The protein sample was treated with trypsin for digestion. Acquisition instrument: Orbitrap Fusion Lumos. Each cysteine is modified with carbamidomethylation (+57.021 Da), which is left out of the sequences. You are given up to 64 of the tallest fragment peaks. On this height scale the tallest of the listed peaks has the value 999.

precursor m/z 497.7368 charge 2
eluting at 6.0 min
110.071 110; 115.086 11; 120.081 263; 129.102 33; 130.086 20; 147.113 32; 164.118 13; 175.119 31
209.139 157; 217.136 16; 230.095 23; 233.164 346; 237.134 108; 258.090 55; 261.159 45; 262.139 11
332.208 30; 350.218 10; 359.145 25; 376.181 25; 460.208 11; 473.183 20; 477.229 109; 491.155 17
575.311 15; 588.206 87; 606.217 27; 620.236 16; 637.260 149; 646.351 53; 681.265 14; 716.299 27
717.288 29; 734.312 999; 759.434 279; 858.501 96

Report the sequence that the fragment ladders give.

The precursor at m/z 497.7368 with charge 2+ has a neutral mass of 993.459 Da.

Here is the y series, read from the C-terminus and starting from water plus a proton (19.018):
y1 147.113: +128.095 = K
y2 262.139: +115.026 = D
y3 376.181: +114.042 = N
y4 477.229: +101.048 = T
y5 637.260: +160.031 = C(+57.02)
y6 734.312: +97.052 = P
Last y ion to whole peptide (MH+): 260.15 = a gap consistent with F + L/I

These singly charged ions give only part of the sequence: <260.15>PCTNDK.

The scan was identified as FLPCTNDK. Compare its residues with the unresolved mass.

FL accounts for the 260.15 gap (calc. 260.152).
Peptide mass: 993.459 Da (calculated).

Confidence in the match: 99%
Peak assignments:
734.312	y6
233.164	a2
120.081	F immonium
637.260	y5
477.229	y4
588.206	int PCTND
258.090	int PC
261.159	b2
129.102	y1-H2O
147.113	y1
717.288	y6-NH3
716.299	b6-NH3
376.181	y3
359.145	y6-NH3^2
230.095	int PC-CO
130.086	y1-NH3
473.183	int PCTN
491.155	int CTND
620.236	y5-NH3
262.139	y2